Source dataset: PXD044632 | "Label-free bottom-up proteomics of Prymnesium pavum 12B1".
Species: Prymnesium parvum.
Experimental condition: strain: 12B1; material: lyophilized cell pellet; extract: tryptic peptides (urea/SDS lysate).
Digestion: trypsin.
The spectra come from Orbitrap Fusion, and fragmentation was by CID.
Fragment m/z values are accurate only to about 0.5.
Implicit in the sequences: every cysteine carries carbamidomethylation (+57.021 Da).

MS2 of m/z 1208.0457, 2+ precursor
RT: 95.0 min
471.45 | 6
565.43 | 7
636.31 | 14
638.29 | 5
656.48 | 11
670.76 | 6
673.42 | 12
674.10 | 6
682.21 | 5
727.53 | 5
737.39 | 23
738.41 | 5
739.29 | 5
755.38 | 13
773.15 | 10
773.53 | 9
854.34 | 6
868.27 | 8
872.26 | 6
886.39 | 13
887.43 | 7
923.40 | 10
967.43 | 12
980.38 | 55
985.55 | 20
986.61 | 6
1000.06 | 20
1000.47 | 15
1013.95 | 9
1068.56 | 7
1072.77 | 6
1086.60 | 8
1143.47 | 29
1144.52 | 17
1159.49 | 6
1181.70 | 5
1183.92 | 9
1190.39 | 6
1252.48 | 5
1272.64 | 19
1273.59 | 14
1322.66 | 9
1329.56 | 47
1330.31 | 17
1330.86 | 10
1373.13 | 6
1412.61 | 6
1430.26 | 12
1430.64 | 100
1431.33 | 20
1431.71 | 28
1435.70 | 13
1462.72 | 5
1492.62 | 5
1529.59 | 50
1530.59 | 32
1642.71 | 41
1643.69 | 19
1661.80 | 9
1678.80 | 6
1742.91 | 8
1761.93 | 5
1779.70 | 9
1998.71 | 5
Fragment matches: 565.43 [y4]; 636.31 [y5 +A]; 737.39 [y6 +T]; 923.40 [y7 +W]; 980.38 [y8 +G]; 1143.47 [y9 +Y]; 1329.56 [y11 +GE]; 1430.64 [y12 +T]; 1529.59 [y13 +V]; 1642.71 [y14 +L]; 1998.71 [y17 +PCV]; 1000.06 [y17++]; 674.10 [b6]; 773.15 [b7 +V]; 886.39 [b8 +L]; 985.55 [b9 +V]; 1086.60 [b10 +T]; 1435.70 [b13 +GEY]; 1492.62 [b14 +G]; 1678.80 [b15 +W]; 1779.70 [b16 +T]; 1412.61 [y12-H2O]; 755.38 [b7-H2O]; 868.27 [b8-H2O]; 967.43 [b9-H2O]; 1068.56 [b10-H2O]; 1761.93 [b16-H2O]; 656.48 [y11-H2O++ or b6-H2O]; 1272.64 [b12 or y10]; 738.41 [y6 isotope]; 887.43 [b8 isotope]; 986.61 [b9 isotope]; 1144.52 [y9 isotope]; 1530.59 [y13 isotope]; 1643.69 [y14 isotope]
Assignment: ISESPCVLVTGEYGWTANM[Oxidation]ER (0.99)
Mods: oxidation on M19
Chemical formula: C103H159N27O36S2
Intensity explained: 71%
Cleavages seen: 12 of 20
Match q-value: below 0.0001
Measured neutral mass: 2414.077 Da
Stretches of unproven order: I1-S4, P5-C6, G11-E12, N18-R21